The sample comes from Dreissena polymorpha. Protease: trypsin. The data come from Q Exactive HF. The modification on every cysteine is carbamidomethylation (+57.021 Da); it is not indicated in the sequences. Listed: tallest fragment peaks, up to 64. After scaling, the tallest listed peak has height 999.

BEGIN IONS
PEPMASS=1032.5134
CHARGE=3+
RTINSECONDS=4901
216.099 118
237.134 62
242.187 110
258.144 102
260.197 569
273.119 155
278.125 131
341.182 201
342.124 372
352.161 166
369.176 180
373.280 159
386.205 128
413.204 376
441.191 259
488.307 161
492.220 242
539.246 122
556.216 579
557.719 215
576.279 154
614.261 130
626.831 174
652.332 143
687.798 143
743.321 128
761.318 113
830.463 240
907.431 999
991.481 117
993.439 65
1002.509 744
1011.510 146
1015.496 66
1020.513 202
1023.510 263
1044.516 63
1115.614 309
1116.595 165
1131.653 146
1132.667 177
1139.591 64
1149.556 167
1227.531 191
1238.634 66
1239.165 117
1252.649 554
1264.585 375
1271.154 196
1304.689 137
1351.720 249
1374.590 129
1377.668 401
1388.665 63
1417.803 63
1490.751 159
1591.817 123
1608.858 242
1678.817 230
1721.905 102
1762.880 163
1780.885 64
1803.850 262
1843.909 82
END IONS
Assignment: M(+15.99)GHVDPM(+15.99)QEGLFIGSLVHIGDVQDDILK
Est. probability: 99%
Elemental formula: C135H215N35O44S2
Backbone bonds with an ion: 14 of 27
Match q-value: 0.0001
Protein's organism: Dreissena polymorpha
Residues the ladder does not order: M1-H3, P6-G10, G14-L16, H18-I19, G20-D21, V22-D24, L27-K28
Fragment annotation: 1002.509 y9+, 556.216 b5+, 260.197 y2+, 1252.649 y11+, 342.124 b3+, 441.191 b4+, 1351.720 y12+, 1608.858 y15+, 492.220 b5-CH4SO+, 830.463 y7+, 557.719 b10++, 626.831 y11++, 352.161 int(HVD), 488.307 y4+, 373.280 y3+, 687.798 b12++, 278.125 b3-CH4SO+, 614.261 b11++, 1374.590 b12+, 1591.817 y15-NH3+, 242.187 y2-H2O+, 258.144 int(IGS), 237.134 int(HV)